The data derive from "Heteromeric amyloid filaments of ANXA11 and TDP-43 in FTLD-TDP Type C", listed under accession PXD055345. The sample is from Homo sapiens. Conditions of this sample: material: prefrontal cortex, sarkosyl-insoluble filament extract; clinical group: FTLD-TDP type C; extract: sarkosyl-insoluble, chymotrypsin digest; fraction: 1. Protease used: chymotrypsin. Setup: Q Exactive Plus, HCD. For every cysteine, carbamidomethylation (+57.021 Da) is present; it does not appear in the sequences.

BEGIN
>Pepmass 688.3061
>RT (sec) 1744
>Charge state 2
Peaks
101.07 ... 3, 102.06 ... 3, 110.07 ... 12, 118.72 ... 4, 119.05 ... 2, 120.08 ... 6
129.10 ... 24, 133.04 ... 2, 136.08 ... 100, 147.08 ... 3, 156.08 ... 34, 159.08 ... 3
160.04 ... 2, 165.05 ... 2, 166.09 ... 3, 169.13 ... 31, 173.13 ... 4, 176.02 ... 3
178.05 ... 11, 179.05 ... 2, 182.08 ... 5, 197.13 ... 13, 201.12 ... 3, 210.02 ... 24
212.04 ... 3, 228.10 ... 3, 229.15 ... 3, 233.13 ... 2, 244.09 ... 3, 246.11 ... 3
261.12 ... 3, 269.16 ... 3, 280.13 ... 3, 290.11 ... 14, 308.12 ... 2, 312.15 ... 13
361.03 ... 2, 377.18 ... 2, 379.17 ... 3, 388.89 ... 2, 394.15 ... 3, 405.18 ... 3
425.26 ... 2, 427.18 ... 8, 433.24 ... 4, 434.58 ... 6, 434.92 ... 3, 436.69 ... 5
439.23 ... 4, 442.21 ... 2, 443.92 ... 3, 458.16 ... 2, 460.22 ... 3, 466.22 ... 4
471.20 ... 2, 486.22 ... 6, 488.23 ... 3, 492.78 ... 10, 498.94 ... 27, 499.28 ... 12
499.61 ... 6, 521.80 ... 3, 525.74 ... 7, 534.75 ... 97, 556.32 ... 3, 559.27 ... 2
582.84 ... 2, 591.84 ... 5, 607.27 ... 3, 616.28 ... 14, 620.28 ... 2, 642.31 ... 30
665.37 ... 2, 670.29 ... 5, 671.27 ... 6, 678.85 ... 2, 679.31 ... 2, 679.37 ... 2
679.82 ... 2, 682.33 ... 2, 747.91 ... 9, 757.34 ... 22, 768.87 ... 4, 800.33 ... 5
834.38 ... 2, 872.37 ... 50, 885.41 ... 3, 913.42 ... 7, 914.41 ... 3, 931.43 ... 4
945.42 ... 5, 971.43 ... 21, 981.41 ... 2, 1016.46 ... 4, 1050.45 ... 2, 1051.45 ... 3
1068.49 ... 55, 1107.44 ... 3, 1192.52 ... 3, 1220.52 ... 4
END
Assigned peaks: 110.07 is immonium H; 133.04 is immonium C(cam); 136.08 is immonium Y; 156.08 is y1+; 169.13 is internal PV-CO; 197.13 is internal PV; 233.13 is internal YP-CO; 261.12 is internal YP; 269.16 is y2+; 280.13 is a3+; 290.11 is b3-H2O+; 308.12 is b3+; 312.15 is internal PVD; 377.18 is a4+; 379.17 is y6++; 405.18 is b4+; 425.26 is y3+; 427.18 is internal PVDD; 436.69 is y7++; 486.22 is y8++; 525.74 is y9-H2O++; 534.75 is y9++; 607.27 is y10-H2O++; 616.28 is y10++; 642.31 is y5+; 757.34 is y6+; 872.37 is y7+; 971.43 is y8+; 1051.45 is y9-NH3+; 1068.49 is y9+
Peptide: GSYPVDDGCRIH
Conf.: almost certain, 99%
Mods: only the fixed ones | Formula: C57H86N18O20S | Monoisotopic mass: 1374.5986 Da | From protein: Tubulin-folding cofactor B (TBCB, Q99426) | Species: Homo sapiens | Cleavage: one end was not made by the enzyme | Order taken from the database: G1-S2, G8-C9